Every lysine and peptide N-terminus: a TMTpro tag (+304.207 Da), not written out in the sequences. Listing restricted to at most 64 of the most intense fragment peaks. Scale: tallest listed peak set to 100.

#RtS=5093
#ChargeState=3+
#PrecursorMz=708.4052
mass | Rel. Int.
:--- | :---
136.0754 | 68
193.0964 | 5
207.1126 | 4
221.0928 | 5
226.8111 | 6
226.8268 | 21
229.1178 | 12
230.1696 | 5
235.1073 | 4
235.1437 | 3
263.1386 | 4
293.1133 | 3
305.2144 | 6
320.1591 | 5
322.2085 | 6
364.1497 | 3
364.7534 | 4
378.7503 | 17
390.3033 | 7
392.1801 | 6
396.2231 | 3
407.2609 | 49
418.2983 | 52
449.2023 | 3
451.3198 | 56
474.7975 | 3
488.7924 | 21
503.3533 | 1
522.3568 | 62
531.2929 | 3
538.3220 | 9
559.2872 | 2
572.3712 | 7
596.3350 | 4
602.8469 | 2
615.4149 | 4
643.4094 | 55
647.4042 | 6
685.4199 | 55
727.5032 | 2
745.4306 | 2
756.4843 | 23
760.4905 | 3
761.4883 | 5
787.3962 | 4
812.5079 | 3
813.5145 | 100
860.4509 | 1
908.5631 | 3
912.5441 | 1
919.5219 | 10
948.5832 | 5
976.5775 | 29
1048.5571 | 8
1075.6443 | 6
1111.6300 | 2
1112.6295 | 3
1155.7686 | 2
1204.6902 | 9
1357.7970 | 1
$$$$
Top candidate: LPGAIGYVEYAYAK
Confidence: 99%
PTMs: only the fixed ones
Intensity explained: 74%
Neutral mass: 2122.194 Da
Order taken from the database: P2-G3, I5-G6, Y10-A11
Fragment ions:
m/z 451.3198: y1
m/z 522.3568: y2
m/z 685.4199: y3
m/z 919.5219: y5
m/z 1048.5571: y6
m/z 418.2983: b1
m/z 572.3712: b3
m/z 643.4094: b4
m/z 813.5145: b6
m/z 976.5775: b7
m/z 1075.6443: b8
m/z 1204.6902: b9
m/z 390.3033: a1
m/z 615.4149: a4
m/z 948.5832: a7
m/z 193.0964: internal GY-CO
m/z 207.1126: internal YA-CO
m/z 221.0928: internal GY
m/z 229.1178: internal VE
m/z 235.1073: internal YA
m/z 235.1437: internal YV-CO
m/z 263.1386: internal YV
m/z 293.1133: internal EY
m/z 320.1591: internal GYV
m/z 364.1497: internal EYA
m/z 392.1801: internal YVE
m/z 396.2231: internal PGAIG
m/z 449.2023: internal GYVE
m/z 559.2872: internal PGAIGY
m/z 136.0754: imm(Y)
m/z 305.2144: tag ion

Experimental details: Proteolysis was carried out with trypsin. Analysis was carried out on Orbitrap Fusion Lumos.